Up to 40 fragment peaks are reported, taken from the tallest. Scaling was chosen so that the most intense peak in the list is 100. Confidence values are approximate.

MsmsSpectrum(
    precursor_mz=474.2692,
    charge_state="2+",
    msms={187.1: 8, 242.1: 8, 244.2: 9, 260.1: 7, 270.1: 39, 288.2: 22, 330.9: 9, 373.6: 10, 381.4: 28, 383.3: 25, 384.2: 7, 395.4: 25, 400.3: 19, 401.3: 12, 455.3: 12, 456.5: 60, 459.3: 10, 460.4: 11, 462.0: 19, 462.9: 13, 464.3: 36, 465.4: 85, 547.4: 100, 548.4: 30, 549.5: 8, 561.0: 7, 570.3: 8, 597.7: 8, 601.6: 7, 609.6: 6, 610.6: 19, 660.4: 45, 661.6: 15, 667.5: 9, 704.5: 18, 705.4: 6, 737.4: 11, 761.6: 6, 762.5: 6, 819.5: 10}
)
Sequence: [+27.9949]-SATLFRPK (80%); or S[+27.9949]ATLFRPK (10%)
The fragments leave the site open.
Neutral mass: 946.524 Da
Peak annotations under the best match:
mz,ion
187.1,b2
244.2,y2
260.1,a3
270.1,b3-H2O
288.2,b3
330.9,y5²⁺
381.4,y6²⁺
383.3,y3-NH3 or b4-H2O
400.3,y3
465.4,precursor-H2O²⁺
547.4,y4
660.4,y5
661.6,y5 isotope
704.5,b6
705.4,b6 isotope
761.6,y6

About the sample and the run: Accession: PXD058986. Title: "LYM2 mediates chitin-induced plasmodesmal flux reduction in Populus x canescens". Species of origin: Populus tremula x Populus alba. Conditions of this sample: strain: INRA 717-1B4; material: leaf; extract: chitin bead affinity pull-down, SDS-PAGE gel slice in-gel tryptic digest. The sample was digested using trypsin. For these measurements the instrument was LTQ Orbitrap Velos. MS2 resolution: low (0.5 m/z tolerance).